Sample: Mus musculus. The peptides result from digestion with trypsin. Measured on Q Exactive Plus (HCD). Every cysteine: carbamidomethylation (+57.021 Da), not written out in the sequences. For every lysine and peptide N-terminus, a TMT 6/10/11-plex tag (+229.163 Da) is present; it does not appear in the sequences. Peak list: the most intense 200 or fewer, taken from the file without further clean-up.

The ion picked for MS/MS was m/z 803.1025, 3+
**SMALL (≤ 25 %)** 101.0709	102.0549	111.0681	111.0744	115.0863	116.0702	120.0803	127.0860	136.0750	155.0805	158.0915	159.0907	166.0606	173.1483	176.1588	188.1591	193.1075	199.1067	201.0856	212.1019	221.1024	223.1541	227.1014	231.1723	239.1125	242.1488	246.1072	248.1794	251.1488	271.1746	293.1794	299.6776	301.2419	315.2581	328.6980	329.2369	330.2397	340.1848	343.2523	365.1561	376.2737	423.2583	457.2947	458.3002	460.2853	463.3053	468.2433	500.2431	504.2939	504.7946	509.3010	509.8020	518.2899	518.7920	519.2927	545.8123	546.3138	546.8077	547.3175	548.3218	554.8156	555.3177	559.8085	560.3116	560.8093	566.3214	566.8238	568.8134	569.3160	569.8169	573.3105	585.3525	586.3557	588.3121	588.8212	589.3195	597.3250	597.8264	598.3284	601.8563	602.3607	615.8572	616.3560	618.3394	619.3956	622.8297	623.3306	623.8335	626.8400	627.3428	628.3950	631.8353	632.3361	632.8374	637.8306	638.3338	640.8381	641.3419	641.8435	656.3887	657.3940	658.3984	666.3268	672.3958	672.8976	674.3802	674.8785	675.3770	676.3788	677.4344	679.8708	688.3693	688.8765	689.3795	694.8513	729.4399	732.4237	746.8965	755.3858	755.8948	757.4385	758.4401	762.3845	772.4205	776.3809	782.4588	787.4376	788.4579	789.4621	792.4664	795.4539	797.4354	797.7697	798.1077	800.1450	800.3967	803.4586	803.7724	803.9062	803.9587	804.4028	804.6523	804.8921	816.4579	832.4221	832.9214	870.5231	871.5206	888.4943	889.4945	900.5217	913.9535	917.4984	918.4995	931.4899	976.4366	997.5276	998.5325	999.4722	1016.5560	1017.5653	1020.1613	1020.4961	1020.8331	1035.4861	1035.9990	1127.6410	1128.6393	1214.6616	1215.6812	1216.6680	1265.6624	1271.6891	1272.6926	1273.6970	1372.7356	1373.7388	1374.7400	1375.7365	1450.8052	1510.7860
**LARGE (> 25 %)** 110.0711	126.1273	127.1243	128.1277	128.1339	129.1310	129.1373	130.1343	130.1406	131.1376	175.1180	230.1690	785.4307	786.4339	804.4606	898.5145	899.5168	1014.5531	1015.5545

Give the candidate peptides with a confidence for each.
{"VQQAELHTGSLPQ[+0.9840]IQSTALR": "98%"}

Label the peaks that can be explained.
175.1180 (y1 +R), 460.2853 (y4 +TAL), 547.3175 (y5 +S), 675.3770 (y6 +Q), 788.4579 (y7 +I), 917.4984 (y8 +Q[+0.9840]), 1014.5531 (y9 +P), 1127.6410 (y10 +L), 1214.6616 (y11 +S), 1271.6891 (y12 +G), 1372.7356 (y13 +T), 329.2369 (b1 +V), 457.2947 (b2 +Q), 585.3525 (b3 +Q), 656.3887 (b4 +A), 785.4307 (b5 +E), 898.5145 (b6 +L), 518.2899 (b7 2+ +H), 568.8134 (b8 2+ +T), 597.3250 (b9 2+ +G), 640.8381 (b10 2+ +S), 158.0915 (y1-NH3), 271.1746 (y2-NH3), 997.5276 (y9-NH3), 555.3177 (y10-H2O 2+), 627.3428 (y12-H2O 2+), 559.8085 (b8-H2O 2+), 631.8353 (b10-H2O 2+), 301.2419 (a1), 628.3950 (a4), 757.4385 (a5), 870.5231 (a6), 797.4354 (prec-NH3 3+), 199.1067 (int(PQ[+0.9840]-CO)), 201.0856 (int(AE)), 221.1024 (int(HT-H2O)), 223.1541 (int(LH-CO)), 227.1014 (int(PQ[+0.9840])), 239.1125 (int(HT)), 242.1488 (int(IQ)), 246.1072 (int(TGS)), 251.1488 (int(LH)), 340.1848 (int(LPQ[+0.9840])), 468.2433 (int(PQ[+0.9840]IQ)), 101.0709 (immonium Q), 102.0549 (immonium E), 110.0711 (immonium H), 230.1690 (cleaved tag), 126.1273 (reporter), 127.1243 (reporter), 128.1277 (reporter), 128.1339 (reporter), 129.1310 (reporter), 129.1373 (reporter), 130.1343 (reporter), 130.1406 (reporter), 131.1376 (reporter), 111.0744 (immonium H iso1), 231.1723 (cleaved tag iso1), 330.2397 (b1 iso1), 458.3002 (b2 iso1), 518.7920 (b7 2+ iso1), 519.2927 (b7 2+ iso2), 548.3218 (y5 iso1), 569.3160 (b8 2+ iso1), 569.8169 (b8 2+ iso2), 586.3557 (b3 iso1), 597.8264 (b9 2+ iso1), 598.3284 (b9 2+ iso2), 632.3361 (b10-H2O 2+ iso1), 632.8374 (b10-H2O 2+ iso2), 657.3940 (b4 iso1), 658.3984 (b4 iso2), 676.3788 (y6 iso1), 758.4401 (a5 iso1), 786.4339 (b5 iso1), 787.4376 (b5 iso2), 789.4621 (y7 iso1), 797.7697 (prec-NH3 3+ iso1), 798.1077 (prec-NH3 3+ iso2), 871.5206 (a6 iso1), 899.5168 (b6 iso1), 900.5217 (b6 iso2), 918.4995 (y8 iso1), 998.5325 (y9-NH3 iso1), 1015.5545 (y9 iso1), 1016.5560 (y9 iso2), 1017.5653 (y9 iso3), 1128.6393 (y10 iso1)

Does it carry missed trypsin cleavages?
Zero missed sites.

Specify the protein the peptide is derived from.
Acetyl-CoA carboxylase 1 (Acaca, Q5SWU9), residues 825 to 844.

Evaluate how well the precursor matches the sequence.
The theoretical value, m/z 803.1096, yields a relative error of -8.8 ppm.